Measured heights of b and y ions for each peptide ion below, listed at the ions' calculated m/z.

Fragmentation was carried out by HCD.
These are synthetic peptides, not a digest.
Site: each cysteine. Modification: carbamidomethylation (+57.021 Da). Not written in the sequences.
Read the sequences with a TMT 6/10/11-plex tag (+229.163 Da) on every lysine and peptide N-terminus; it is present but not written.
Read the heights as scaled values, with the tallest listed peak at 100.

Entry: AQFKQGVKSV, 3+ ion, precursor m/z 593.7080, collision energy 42
(1118.672,11.1) (b6)
(1061.651,22.2) (b5)
(933.592,8.3) (b4)
(846.525,50.0) (y6)
(739.958,41.7) (y9 2+)
(718.466,72.2) (y5)
(675.929,30.6) (y8 2+)
(661.445,16.7) (y4)
(609.374,41.7) (b7 2+)
(602.395,25.0) (y7 2+)
(576.334,38.9) (b3)
(562.376,72.2) (y3)
(559.840,58.3) (b6 2+)
(531.329,33.3) (b5 2+)
(467.300,33.3) (b4 2+)
(429.266,94.4) (b2)
(301.207,100.0) (b1)
(205.118,8.3) (y2)
(118.086,2.8) (y1)

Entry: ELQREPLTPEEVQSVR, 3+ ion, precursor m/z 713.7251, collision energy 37
(1551.822,2.0) (b11)
(1383.711,8.0) (y12)
(1254.669,40.0) (y11)
(1196.684,6.0) (b8)
(1157.616,5.0) (y10)
(1095.636,3.0) (b7)
(1044.532,24.0) (y9)
(983.028,11.0) (b15 2+)
(943.484,100.0) (y8)
(933.494,11.0) (b14 2+)
(890.981,26.0) (y15 2+)
(889.978,19.0) (b13 2+)
(885.499,4.0) (b5)
(846.432,20.0) (y7)
(834.439,8.0) (y14 2+)
(825.949,26.0) (b12 2+)
(776.414,84.0) (b11 2+)
(770.410,3.0) (y13 2+)
(756.457,3.0) (b4)
(717.389,31.0) (y6)
(711.893,40.0) (b10 2+)
(647.372,1.0) (b9 2+)
(600.355,26.0) (b3)
(598.845,34.0) (b8 2+)
(588.346,33.0) (y5)
(548.322,18.0) (b7 2+)
(522.770,3.0) (y9 2+)
(491.780,11.0) (b6 2+)
(472.297,21.0) (b2)
(472.246,18.0) (y8 2+)
(443.253,38.0) (b5 2+)
(378.732,47.0) (b4 2+)
(361.219,10.0) (y3)
(359.213,25.0) (b1)
(274.187,8.0) (y2)
(175.119,67.0) (y1)

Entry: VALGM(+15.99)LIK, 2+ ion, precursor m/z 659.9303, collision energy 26
(990.622,66.7) (y7)
(943.585,33.3) (b7)
(806.501,66.7) (y5)
(513.360,66.7) (b3)
(400.276,66.7) (b2)
(376.276,66.7) (y1)
(329.239,100.0) (b1)

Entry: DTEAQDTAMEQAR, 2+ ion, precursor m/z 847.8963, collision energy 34
(1520.674,8.0) (b12)
(1449.636,5.0) (b11)
(1350.595,24.0) (y12)
(1321.578,14.0) (b10)
(1249.548,9.0) (y11)
(1192.535,14.0) (b9)
(1120.505,24.0) (y10)
(1061.495,25.0) (b8)
(1049.468,12.0) (y9)
(990.458,13.0) (b7)
(921.409,15.0) (y8)
(889.410,78.0) (b6)
(806.383,100.0) (y7)
(774.383,25.0) (b5)
(705.335,12.0) (y6)
(646.325,30.0) (b4)
(634.298,9.0) (y5)
(575.287,55.0) (b3)
(503.257,11.0) (y4)
(446.245,24.0) (b2)
(374.215,45.0) (y3)
(345.197,77.0) (b1)
(246.156,10.0) (y2)
(175.119,52.0) (y1)

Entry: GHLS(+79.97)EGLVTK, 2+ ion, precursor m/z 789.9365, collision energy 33
(1102.550,7.0) (b8)
(875.540,52.0) (y6)
(833.376,5.0) (b5)
(746.497,77.0) (y5)
(704.333,9.0) (b4)
(689.476,9.0) (y4)
(576.392,51.0) (y3)
(537.335,90.0) (b3)
(477.323,99.0) (y2)
(424.251,100.0) (b2)
(376.276,80.0) (y1)
(287.192,49.0) (b1)

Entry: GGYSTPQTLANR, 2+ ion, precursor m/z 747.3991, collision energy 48
(1021.515,4.0) (b8)
(987.522,3.0) (y9)
(920.468,14.0) (b7)
(900.490,2.0) (y8)
(799.442,20.0) (y7)
(702.389,3.0) (y6)
(695.356,93.0) (b5)
(594.308,85.0) (b4)
(574.331,8.0) (y5)
(507.276,63.0) (b3)
(494.265,4.0) (y9 2+)
(473.283,14.0) (y4)
(400.225,3.0) (y7 2+)
(360.199,18.0) (y3)
(344.213,59.0) (b2)
(289.162,16.0) (y2)
(287.192,37.0) (b1)
(175.119,100.0) (y1)

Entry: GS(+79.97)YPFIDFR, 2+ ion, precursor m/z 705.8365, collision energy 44
(957.483,2.0) (y7)
(861.375,1.0) (b5)
(794.420,4.0) (y6)
(617.253,2.0) (b3)
(454.190,2.0) (b2)
(437.214,2.0) (y3)
(322.187,100.0) (y2)
(287.192,11.0) (b1)
(175.119,25.0) (y1)